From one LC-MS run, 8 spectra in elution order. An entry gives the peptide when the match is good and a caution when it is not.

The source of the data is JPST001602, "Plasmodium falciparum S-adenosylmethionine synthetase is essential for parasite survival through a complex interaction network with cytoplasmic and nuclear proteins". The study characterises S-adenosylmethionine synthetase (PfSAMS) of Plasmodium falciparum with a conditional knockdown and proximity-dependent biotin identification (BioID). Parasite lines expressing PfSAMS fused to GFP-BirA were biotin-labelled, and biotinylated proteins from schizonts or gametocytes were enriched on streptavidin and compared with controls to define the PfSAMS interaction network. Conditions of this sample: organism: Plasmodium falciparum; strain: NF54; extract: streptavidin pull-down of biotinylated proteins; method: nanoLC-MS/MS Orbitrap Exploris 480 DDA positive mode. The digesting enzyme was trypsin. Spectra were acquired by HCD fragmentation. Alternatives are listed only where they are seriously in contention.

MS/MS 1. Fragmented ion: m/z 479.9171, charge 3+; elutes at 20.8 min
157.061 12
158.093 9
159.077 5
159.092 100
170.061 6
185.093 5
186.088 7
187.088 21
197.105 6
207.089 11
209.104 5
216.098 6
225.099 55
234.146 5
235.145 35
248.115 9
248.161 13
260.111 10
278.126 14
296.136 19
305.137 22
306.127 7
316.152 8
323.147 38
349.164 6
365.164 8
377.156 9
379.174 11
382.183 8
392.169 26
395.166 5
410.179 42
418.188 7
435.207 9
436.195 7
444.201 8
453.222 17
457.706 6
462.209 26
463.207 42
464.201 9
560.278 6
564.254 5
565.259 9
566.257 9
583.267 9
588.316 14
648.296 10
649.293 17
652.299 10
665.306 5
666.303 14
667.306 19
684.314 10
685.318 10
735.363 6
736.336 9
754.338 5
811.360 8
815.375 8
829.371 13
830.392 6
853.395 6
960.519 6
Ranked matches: {"YVSQGHELYITK": "35%"}
Precursor neutral mass: 1436.729 Da
Marked peaks: {"248.161": "y2", "960.519": "y8", "588.316": "y10²⁺", "392.169": "b7-H2O²⁺", "235.145": "a2"}

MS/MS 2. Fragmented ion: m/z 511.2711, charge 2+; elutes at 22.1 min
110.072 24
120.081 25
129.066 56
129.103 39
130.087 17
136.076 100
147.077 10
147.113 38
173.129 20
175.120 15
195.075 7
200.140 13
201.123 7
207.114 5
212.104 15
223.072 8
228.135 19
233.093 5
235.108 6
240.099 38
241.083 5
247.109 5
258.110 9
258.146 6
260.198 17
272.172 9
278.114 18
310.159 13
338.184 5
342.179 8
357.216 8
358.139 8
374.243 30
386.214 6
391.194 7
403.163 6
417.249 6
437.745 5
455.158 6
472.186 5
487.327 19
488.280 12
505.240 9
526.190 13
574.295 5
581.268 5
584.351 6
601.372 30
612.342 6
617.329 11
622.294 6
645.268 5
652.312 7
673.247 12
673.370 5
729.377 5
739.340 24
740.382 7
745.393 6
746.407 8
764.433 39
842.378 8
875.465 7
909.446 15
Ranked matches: {"EQYNINIK": "98%"}
Mods: none; Elemental formula: C45H72N12O15; Intensity explained: 51%; Cleavages seen: 6 of 7; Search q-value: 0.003; Precursor neutral mass: 1020.528 Da; Residues whose order the peaks leave open: E1-Q2
Marked peaks: {"147.113": "y1", "260.198": "y2", "374.243": "y3", "487.327": "y4", "601.372": "y5", "764.433": "y6", "258.110": "b2", "129.103": "y1-H2O", "130.087": "y1-NH3", "357.216": "y3-NH3", "875.465": "y7-NH3", "240.099": "b2-H2O", "241.083": "b2-NH3", "403.163": "b3-H2O", "200.140": "int(NI-CO)", "228.135": "int(NI)", "278.114": "int(YN)", "342.179": "int(NIN)", "505.240": "int(YNIN)", "136.076": "imm Y"}

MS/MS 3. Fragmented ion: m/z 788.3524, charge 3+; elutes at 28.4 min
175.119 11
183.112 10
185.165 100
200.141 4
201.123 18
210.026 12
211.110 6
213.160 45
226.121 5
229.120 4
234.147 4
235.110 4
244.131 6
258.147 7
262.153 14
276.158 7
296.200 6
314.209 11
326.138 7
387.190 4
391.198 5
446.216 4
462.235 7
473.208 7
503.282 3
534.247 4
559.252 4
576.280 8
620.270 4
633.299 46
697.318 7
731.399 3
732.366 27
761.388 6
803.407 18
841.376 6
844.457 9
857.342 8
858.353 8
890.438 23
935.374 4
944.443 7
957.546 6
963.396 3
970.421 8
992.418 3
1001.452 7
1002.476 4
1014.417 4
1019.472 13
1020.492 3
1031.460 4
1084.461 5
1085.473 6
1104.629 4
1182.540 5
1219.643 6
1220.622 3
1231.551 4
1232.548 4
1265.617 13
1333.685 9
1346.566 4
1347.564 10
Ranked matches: not identified
Precursor neutral mass: 2362.035 Da

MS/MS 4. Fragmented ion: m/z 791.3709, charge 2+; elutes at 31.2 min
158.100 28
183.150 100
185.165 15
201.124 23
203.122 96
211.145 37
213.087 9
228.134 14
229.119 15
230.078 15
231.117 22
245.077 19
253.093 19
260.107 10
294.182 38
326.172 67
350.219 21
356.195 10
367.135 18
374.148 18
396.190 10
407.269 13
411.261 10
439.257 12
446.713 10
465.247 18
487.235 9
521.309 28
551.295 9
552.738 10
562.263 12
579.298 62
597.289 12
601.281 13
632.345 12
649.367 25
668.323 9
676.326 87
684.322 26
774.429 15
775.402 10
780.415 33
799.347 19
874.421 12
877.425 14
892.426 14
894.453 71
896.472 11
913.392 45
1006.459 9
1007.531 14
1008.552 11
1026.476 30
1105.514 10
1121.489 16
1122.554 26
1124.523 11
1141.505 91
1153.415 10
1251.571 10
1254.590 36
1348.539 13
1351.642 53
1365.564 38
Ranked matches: no confident match
Precursor neutral mass: 1580.727 Da
Seems to contain ions of: IVHDNPDTNDEDINMQNLFK (3+, m/z 791.37): y2 294.182, b3 350.219, b4 465.247, y4 521.309, y5 649.367, y7 894.453, b9 1006.459, y8 1007.531, b10 1121.489, y9 1122.554, b12 1365.564

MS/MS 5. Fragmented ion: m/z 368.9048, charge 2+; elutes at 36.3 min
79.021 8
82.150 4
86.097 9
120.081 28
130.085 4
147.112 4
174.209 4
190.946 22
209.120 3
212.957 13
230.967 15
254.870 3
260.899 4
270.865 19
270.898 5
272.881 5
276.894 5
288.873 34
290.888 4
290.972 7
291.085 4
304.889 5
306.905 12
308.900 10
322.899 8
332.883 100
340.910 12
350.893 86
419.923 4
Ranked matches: unassigned
Precursor neutral mass: 735.795 Da

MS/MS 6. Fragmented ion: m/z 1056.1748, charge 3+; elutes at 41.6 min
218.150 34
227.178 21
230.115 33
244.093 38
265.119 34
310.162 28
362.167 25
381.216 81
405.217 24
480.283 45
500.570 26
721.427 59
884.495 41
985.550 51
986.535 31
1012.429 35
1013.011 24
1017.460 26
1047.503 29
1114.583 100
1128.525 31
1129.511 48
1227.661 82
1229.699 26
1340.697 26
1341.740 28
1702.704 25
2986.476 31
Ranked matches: {"EYEFNNNNESITQDQLIETYLQVYAK": "90%"}
Mods: none; Elemental formula: C140H208N34O50; Intensity explained: 59%; Cleavages seen: 8 of 25; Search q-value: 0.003; Precursor neutral mass: 3165.503 Da; Residues whose order the peaks leave open: E1-L16, L21-Q22, A25-K26
Marked peaks: {"218.150": "y2", "381.216": "y3", "480.283": "y4", "721.427": "y6", "884.495": "y7", "985.550": "y8", "1114.583": "y9", "1227.661": "y10", "265.119": "a2", "227.178": "int(LI)", "230.115": "int(TQ)", "244.093": "int(NE)", "405.217": "int(YLQ)"}

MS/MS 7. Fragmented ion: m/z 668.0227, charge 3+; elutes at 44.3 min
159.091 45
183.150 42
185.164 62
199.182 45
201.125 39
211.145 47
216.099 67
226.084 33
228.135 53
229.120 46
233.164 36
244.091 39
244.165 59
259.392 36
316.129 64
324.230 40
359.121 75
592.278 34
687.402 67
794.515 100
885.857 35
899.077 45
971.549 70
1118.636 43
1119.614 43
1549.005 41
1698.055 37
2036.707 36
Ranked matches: {"NEDILADLFGNISLDKPK": "90%"}
Mods: none; Elemental formula: C89H144N22O30; Intensity explained: 33%; Cleavages seen: 6 of 17; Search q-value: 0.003; Precursor neutral mass: 2001.046 Da; Residues whose order the peaks leave open: N1-E2, I4-L8, G10-I12, S13-K16, P17-K18
Marked peaks: {"244.165": "y2", "687.402": "y6", "971.549": "y9", "1118.636": "y10", "244.091": "b2", "359.121": "b3", "226.084": "b2-H2O", "216.099": "a2"}

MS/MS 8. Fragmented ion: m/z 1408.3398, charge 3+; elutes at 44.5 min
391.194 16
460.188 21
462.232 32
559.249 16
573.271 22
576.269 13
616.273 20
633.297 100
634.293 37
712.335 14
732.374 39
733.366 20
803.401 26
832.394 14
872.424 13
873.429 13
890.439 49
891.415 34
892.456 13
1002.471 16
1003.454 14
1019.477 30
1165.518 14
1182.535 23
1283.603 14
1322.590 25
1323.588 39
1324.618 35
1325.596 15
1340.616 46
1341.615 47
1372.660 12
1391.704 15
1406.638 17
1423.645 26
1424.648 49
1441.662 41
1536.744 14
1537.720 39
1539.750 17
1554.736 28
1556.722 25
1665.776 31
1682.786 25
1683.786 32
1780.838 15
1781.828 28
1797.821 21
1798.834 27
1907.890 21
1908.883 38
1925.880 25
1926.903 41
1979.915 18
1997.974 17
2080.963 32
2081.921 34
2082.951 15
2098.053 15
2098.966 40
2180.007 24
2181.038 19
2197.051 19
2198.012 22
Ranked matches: no confident match
Precursor neutral mass: 4221.998 Da